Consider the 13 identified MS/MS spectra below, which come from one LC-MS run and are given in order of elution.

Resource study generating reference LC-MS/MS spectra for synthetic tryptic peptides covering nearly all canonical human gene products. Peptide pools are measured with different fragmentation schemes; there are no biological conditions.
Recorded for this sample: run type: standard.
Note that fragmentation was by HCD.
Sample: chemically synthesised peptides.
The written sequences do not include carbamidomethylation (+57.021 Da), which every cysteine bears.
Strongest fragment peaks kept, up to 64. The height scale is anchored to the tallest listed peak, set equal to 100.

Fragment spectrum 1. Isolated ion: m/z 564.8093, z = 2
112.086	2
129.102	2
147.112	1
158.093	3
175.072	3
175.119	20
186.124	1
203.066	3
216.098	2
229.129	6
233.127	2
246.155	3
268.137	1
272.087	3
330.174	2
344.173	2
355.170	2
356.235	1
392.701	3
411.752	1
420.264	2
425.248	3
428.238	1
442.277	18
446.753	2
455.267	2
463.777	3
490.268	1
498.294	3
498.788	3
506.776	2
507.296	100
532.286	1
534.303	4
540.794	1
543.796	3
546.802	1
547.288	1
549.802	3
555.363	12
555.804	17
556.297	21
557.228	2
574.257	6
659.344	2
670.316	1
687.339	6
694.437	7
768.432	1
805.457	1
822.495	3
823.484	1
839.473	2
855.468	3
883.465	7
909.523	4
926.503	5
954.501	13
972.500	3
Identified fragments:
y1 +R: 175.119
y2 +A: 246.155
y4 +PV: 442.277
y5 +L: 555.363
y6^2 +R: 356.235
y7^2 +Q: 420.264
y8^2 +S: 463.777
y9^2 +S: 507.296
b2 +DS: 203.066
b5 +SQR: 574.257
b6 +L: 687.339
b6^2: 344.173
b7^2 +P: 392.701
b8 +V: 883.465
b9 +A: 954.501
y1-NH3: 158.093
y2-NH3: 229.129
y4-NH3: 425.248
y6-NH3: 694.437
y7-NH3: 822.495
y7-NH3^2: 411.752
y8-NH3: 909.523
y8-NH3^2: 455.267
y9-H2O^2: 498.294
y9-NH3^2: 498.788
b3-H2O: 272.087
b5-NH3: 557.228
b6-NH3: 670.316
a2: 175.072
a6: 659.344
a8: 855.468
a9: 926.503
precursor-H2O^2: 555.804
precursor-NH3^2: 556.297
int(SQ): 216.098
Imm-R-NH3: 112.086
Assignment: DSSQRLPVAR (99%)
Intensity explained: 88% | Bond coverage: 9 of 9

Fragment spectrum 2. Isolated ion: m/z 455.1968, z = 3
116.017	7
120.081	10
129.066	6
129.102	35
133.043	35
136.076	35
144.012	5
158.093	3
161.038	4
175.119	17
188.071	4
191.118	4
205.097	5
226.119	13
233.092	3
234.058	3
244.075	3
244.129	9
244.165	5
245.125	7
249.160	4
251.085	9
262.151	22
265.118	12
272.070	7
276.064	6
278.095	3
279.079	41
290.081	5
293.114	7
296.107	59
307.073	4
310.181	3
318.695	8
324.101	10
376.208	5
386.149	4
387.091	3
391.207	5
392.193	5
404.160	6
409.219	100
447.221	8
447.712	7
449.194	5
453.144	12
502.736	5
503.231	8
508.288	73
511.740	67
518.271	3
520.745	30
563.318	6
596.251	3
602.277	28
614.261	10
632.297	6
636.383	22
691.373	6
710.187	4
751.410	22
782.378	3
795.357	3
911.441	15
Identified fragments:
y1 +R: 175.119
y2 +S: 262.151
y3 +F: 409.219
y4 +V: 508.288
y5 +K: 636.383
y5^2: 318.695
y6 +D: 751.410
y6^2: 376.208
y7 +C: 911.441
y8^2 +E: 520.745
y9^2 +Y: 602.277
b2 +CY: 324.101
b3 +E: 453.144
y1-NH3: 158.093
y2-NH3: 245.125
y3-H2O: 391.207
y3-NH3: 392.193
y5-NH3^2: 310.181
y7-H2O^2: 447.221
y7-NH3^2: 447.712
y8-H2O^2: 511.740
b5-H2O: 710.187
a1: 133.043
a2: 296.107
precursor-H2O^3: 449.194
int(DK): 244.129
int(YE-CO): 265.118
int(EC-H2O): 272.070
int(CD): 276.064
int(EC): 290.081
int(YE): 293.114
int(CDK): 404.160
int(CDKV): 503.231
Imm-F: 120.081
Imm-Y: 136.076
Assignment: CYECDKVFSR (99%)
Intensity explained: 76% | Bond coverage: 9 of 9

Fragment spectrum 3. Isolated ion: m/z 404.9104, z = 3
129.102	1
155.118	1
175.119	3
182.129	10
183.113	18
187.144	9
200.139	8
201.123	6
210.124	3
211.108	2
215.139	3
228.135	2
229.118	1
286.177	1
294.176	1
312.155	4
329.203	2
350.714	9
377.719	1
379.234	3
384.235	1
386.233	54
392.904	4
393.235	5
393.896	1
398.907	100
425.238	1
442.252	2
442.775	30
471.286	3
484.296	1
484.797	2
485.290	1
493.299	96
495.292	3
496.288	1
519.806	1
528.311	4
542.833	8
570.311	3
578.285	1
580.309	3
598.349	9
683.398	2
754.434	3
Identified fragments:
y1 +R: 175.119
y4^2 +QRQ: 294.176
y5^2 +L: 350.714
y6^2 +A: 386.233
y7^2 +L: 442.775
y8^2 +T: 493.299
y8^3: 329.203
y9^2 +V: 542.833
b2 +QV: 228.135
b9^2: 519.806
y3-NH3: 442.252
y4-NH3: 570.311
y5-NH3: 683.398
y6-NH3^2: 377.719
y8-H2O^2: 484.296
b2-H2O: 210.124
b2-NH3: 211.108
b3-NH3: 312.155
b4-NH3: 425.238
b5-H2O: 495.292
a2: 200.139
precursor-H2O^3: 398.907
int(VT-H2O): 183.113
int(TL-CO): 187.144
int(VT): 201.123
int(TL): 215.139
int(TLA): 286.177
Assignment: QVTLALQRQR (99%)
Intensity explained: 87% | Bond coverage: 7 of 9

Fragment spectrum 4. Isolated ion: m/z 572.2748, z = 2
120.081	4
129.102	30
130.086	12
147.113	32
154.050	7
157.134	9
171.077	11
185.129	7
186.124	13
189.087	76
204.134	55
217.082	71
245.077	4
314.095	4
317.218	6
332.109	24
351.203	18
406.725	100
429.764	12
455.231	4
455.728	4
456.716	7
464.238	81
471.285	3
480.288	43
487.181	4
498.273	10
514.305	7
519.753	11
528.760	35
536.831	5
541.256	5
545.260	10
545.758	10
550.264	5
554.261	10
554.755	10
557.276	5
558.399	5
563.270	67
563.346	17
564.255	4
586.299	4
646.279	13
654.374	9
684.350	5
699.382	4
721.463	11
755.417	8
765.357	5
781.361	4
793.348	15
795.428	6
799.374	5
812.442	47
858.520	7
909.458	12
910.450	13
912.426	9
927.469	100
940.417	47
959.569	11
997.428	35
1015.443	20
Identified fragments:
y1 +K: 147.113
y2 +G: 204.134
y3 +F: 351.203
y4 +F: 498.273
y5 +R: 654.374
y6 +T: 755.417
y7 +G: 812.442
y7^2: 406.725
y8 +D: 927.469
y8^2: 464.238
y9^2 +E: 528.760
b2 +SE: 217.082
b3 +D: 332.109
b6 +GTR: 646.279
b7 +F: 793.348
b8 +F: 940.417
y1-H2O: 129.102
y1-NH3: 130.086
y2-H2O: 186.124
y8-H2O: 909.458
y8-NH3: 910.450
y8-H2O^2: 455.231
y8-NH3^2: 455.728
y9-H2O^2: 519.753
b3-H2O: 314.095
a2: 189.087
a7: 765.357
a8: 912.426
precursor-H2O^2: 563.270
int(ED): 245.077
Imm-F: 120.081
Assignment: SEDGTRFFGK (99%)
Intensity explained: 75% | Bond coverage: 9 of 9

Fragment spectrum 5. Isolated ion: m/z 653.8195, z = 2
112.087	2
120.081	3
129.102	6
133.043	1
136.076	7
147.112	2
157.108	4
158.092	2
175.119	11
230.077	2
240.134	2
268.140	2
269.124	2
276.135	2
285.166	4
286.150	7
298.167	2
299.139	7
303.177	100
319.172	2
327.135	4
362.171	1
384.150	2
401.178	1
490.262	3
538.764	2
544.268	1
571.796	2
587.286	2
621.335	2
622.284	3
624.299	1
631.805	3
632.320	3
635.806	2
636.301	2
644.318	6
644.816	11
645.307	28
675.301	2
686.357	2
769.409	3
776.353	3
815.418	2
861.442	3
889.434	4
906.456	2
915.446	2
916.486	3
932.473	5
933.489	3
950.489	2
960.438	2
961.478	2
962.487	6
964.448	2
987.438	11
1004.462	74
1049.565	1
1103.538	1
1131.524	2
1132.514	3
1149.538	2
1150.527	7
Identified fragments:
y1 +R: 175.119
y2 +Q: 303.177
y8: 964.448
y9 +W: 1150.527
b4: 544.268
b5 +M: 675.301
b6 +T: 776.353
b7 +L: 889.434
b8 +D: 1004.462
b9 +Q: 1132.514
y1-H2O: 157.108
y1-NH3: 158.092
y2-H2O: 285.166
y2-NH3: 286.150
y3-NH3: 401.178
b8-NH3: 987.438
a7: 861.442
precursor-H2O^2: 644.816
precursor-NH3^2: 645.307
Imm-R-NH3: 112.087
Assignment: RWNSMTLDQR (99%)
Intensity explained: 71% | Bond coverage: 8 of 9

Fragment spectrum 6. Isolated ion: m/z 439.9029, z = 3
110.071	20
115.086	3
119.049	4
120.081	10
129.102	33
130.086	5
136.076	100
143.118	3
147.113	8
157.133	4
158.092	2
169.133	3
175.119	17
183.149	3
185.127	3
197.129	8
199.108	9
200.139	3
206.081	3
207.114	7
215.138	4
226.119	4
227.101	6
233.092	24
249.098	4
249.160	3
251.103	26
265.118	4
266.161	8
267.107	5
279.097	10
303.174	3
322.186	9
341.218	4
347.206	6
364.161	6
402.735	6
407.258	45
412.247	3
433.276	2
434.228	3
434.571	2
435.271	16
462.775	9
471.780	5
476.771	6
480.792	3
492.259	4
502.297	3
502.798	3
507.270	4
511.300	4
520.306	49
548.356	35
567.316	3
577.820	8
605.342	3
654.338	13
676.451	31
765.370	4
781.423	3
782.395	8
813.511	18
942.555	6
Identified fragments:
y1 +R: 175.119
y2 +F: 322.186
y3 +I: 435.271
y4 +L: 548.356
y5 +K: 676.451
y6 +H: 813.511
y6^2: 407.258
y7 +E: 942.555
y7^2: 471.780
y8^2 +P: 520.306
y8^3: 347.206
y9^2 +D: 577.820
b2 +YD: 279.097
y1-NH3: 158.092
y7-H2O^2: 462.775
y8-H2O^2: 511.300
a2: 251.103
precursor-NH3^3: 434.228
int(PE-CO): 199.108
int(PE): 227.101
int(EH-H2O): 249.098
int(HK): 266.161
int(EH): 267.107
int(PEH): 364.161
int(PEHK): 492.259
int(PEHKL): 605.342
Imm-H: 110.071
Imm-F: 120.081
Imm-Y: 136.076
Assignment: YDPEHKLIFR (99%)
Intensity explained: 71% | Bond coverage: 9 of 9

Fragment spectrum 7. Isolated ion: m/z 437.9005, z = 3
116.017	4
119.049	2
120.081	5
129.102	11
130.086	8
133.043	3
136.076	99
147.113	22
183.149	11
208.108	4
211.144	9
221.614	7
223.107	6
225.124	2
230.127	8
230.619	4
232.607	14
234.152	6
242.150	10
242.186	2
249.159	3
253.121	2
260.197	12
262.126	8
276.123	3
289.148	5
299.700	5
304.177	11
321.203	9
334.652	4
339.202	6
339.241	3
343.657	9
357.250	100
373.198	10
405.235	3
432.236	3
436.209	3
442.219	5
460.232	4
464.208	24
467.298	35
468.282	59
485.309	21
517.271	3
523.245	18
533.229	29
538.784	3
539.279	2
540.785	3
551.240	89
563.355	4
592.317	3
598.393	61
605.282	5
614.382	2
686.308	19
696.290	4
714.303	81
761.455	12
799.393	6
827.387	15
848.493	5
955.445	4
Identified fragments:
y1 +K: 147.113
y2 +L: 260.197
y3 +P: 357.250
y4 +Q: 485.309
y5 +I: 598.393
y5^2: 299.700
y6 +Y: 761.455
y7 +S: 848.493
b2 +RF: 304.177
b3 +C: 464.208
b3^2: 232.607
b4 +S: 551.240
b4^2: 276.123
b5 +Y: 714.303
b6 +I: 827.387
b7 +Q: 955.445
y1-H2O: 129.102
y1-NH3: 130.086
y2-H2O: 242.186
y3-H2O: 339.241
y4-H2O: 467.298
y4-NH3: 468.282
b4-H2O: 533.229
b5-H2O: 696.290
a3: 436.209
a4: 523.245
a5: 686.308
a6: 799.393
int(PL-CO): 183.149
int(PL): 211.144
int(IQ): 242.150
int(IQP): 339.202
Imm-F: 120.081
Imm-C(cam): 133.043
Imm-Y: 136.076
Assignment: RFCSYIQPLK (99%)
Intensity explained: 86% | Bond coverage: 8 of 9

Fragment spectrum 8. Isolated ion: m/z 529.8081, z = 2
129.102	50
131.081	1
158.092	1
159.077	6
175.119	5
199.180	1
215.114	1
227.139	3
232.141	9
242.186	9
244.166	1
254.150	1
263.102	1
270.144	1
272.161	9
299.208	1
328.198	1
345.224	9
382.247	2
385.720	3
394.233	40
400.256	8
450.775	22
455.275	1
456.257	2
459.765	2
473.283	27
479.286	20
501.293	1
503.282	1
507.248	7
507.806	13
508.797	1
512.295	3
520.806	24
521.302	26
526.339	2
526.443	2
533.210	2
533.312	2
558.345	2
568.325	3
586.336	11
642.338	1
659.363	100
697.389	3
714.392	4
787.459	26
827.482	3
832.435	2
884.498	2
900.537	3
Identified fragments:
y1 +R: 175.119
y2 +G: 232.141
y3 +L: 345.224
y4 +Q: 473.283
y5 +W: 659.363
y6 +K: 787.459
y6^2: 394.233
y7 +L: 900.537
y7^2: 450.775
y8^2 +G: 479.286
b2 +TG: 159.077
b3 +L: 272.161
b4 +K: 400.256
b5 +W: 586.336
b6 +Q: 714.392
b7 +L: 827.482
b8 +G: 884.498
y1-NH3: 158.092
y2-NH3: 215.114
y3-NH3: 328.198
y4-H2O: 455.275
y4-NH3: 456.257
y5-NH3: 642.338
y6-NH3^2: 385.720
b3-H2O: 254.150
b4-H2O: 382.247
b5-H2O: 568.325
a2: 131.081
a3: 244.166
precursor-H2O^2: 520.806
int(LK): 242.186
int(GLK): 299.208
Assignment: TGLKWQLGR (99%)
Intensity explained: 74% | Bond coverage: 8 of 8

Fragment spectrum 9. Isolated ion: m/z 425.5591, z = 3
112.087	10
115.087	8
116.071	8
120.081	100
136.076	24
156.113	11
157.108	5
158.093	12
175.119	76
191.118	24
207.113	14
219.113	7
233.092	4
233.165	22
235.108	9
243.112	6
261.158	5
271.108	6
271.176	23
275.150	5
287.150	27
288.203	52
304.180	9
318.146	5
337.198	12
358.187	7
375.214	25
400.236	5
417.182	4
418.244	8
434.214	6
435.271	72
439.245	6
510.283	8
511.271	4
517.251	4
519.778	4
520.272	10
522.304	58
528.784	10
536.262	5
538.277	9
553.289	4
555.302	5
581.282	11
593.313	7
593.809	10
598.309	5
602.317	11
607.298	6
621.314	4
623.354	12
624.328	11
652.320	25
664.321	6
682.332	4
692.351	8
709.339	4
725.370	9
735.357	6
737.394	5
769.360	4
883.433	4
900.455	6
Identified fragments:
y1 +R: 175.119
y2 +I: 288.203
y3 +F: 435.271
y4 +S: 522.304
y5 +T: 623.354
y6 +N: 737.394
y7 +Y: 900.455
y8^2 +R: 528.784
y9^2 +F: 602.317
b2 +AF: 219.113
b3 +R: 375.214
b4 +Y: 538.277
b5 +N: 652.320
y1-H2O: 157.108
y1-NH3: 158.093
y2-NH3: 271.176
y3-NH3: 418.244
y7-NH3: 883.433
y8-H2O^2: 519.778
y9-H2O^2: 593.313
y9-NH3^2: 593.809
b3-NH3: 358.187
b4-H2O: 520.272
b6-H2O: 735.357
a2: 191.118
a4: 510.283
a5: 624.328
int(SF-CO): 207.113
int(FI-CO): 233.165
int(SF): 235.108
int(FI): 261.158
int(RYN): 434.214
int(FRYN): 581.282
Imm-R-NH3: 112.087
Imm-F: 120.081
Imm-Y: 136.076
Assignment: AFRYNTSFIR (99%)
Intensity explained: 79% | Bond coverage: 9 of 9

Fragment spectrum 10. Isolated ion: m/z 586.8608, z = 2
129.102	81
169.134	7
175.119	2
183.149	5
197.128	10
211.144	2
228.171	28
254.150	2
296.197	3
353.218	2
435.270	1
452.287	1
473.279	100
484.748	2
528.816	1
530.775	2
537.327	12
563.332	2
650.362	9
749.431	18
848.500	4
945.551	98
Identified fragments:
y1 +R: 175.119
y3 +FL: 435.270
y4 +Q: 563.332
y5 +S: 650.362
y6 +V: 749.431
y7 +V: 848.500
y8 +P: 945.551
y8^2: 473.279
y9^2 +K: 537.327
b2 +VK: 228.171
y9-NH3^2: 528.816
b2-NH3: 211.144
int(PV-CO): 169.134
int(PV): 197.128
int(PVV): 296.197
Assignment: VKPVVSQFLR (99%)
Intensity explained: 76% | Bond coverage: 8 of 9

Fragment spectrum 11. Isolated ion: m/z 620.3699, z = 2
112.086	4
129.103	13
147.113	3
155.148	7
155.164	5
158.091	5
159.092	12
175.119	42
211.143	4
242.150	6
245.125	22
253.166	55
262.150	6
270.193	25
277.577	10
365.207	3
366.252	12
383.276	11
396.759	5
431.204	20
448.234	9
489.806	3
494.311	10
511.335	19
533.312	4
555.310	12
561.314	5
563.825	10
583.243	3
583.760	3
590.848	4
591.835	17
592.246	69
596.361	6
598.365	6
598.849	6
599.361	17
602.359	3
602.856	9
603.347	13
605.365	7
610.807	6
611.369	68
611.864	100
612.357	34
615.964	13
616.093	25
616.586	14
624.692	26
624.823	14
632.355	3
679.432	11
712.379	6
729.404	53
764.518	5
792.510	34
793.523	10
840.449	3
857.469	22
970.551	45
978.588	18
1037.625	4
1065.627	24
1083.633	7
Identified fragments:
y1 +R: 175.119
y2 +S: 262.150
y3 +W: 448.234
y4 +L: 561.314
y5 +A: 632.355
y6 +P: 729.404
y6^2: 365.207
y7 +Q: 857.469
y8 +I: 970.551
y9^2 +R: 563.825
b2 +LR: 270.193
b3 +I: 383.276
b4 +Q: 511.335
b6 +PA: 679.432
b7 +L: 792.510
b7^2: 396.759
b8 +W: 978.588
b8^2: 489.806
b9 +S: 1065.627
b9^2: 533.312
y1-NH3: 158.091
y2-NH3: 245.125
y3-NH3: 431.204
y6-NH3: 712.379
y7-NH3: 840.449
y9-NH3^2: 555.310
b2-NH3: 253.166
b3-NH3: 366.252
b4-NH3: 494.311
a7: 764.518
a9: 1037.625
precursor-H2O^2: 611.369
precursor-NH3^2: 611.864
int(IQ): 242.150
Imm-R-NH3: 112.086
Imm-W: 159.092
Assignment: LRIQPALWSR (99%)
Intensity explained: 66% | Bond coverage: 9 of 9

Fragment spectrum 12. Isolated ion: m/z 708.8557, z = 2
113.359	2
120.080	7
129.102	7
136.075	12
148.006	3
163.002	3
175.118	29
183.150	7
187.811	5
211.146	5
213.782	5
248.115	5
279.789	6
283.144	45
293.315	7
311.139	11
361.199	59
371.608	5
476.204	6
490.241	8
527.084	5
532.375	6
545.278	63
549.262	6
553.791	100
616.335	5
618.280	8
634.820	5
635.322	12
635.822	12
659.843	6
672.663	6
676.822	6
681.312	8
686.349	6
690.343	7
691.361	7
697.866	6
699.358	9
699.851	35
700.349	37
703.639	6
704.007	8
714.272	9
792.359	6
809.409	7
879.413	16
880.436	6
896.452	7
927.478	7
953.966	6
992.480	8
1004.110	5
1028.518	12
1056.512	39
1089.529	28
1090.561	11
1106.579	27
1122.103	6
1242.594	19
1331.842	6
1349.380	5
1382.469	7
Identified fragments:
y1 +R: 175.118
y2 +W: 361.199
y3 +E: 490.241
y5 +YR: 809.409
y8 +PIS: 1106.579
y8^2: 553.791
y9^2 +Y: 635.322
b2 +FY: 311.139
b7: 927.478
b8 +E: 1056.512
b9 +W: 1242.594
y6-NH3: 879.413
y8-NH3^2: 545.278
a2: 283.144
a8: 1028.518
precursor-H2O^2: 699.851
precursor-NH3^2: 700.349
int(PI-CO): 183.150
int(PI): 211.146
Imm-F: 120.080
Imm-Y: 136.075
y9^2 13C: 635.822
Assignment: FYPISYREWR (99%)
Intensity explained: 68% | Bond coverage: 6 of 9

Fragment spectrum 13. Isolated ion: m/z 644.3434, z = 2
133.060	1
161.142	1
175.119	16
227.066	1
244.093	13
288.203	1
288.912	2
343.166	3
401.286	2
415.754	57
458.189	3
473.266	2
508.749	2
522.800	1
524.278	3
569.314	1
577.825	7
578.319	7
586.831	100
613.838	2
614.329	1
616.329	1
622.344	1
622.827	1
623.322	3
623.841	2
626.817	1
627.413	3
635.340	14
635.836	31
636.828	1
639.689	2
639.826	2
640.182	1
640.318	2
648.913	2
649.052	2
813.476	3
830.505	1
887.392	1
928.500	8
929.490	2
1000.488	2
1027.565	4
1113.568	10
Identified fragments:
y1 +R: 175.119
y2 +L: 288.203
y3 +L: 401.286
y6 +WSR: 830.505
y6^2: 415.754
y7^2 +D: 473.266
y8^2 +V: 522.800
y9^2 +Q: 586.831
b2 +DQ: 244.093
b3 +V: 343.166
b4 +D: 458.189
b7 +WSR: 887.392
b8 +L: 1000.488
b9 +L: 1113.568
y6-NH3: 813.476
y7-NH3: 928.500
y8-NH3: 1027.565
y9-H2O^2: 577.825
y9-NH3^2: 578.319
b2-NH3: 227.066
precursor-H2O^2: 635.340
precursor-NH3^2: 635.836
Assignment: DQVDWSRLLR (99%)
Intensity explained: 87% | Bond coverage: 7 of 9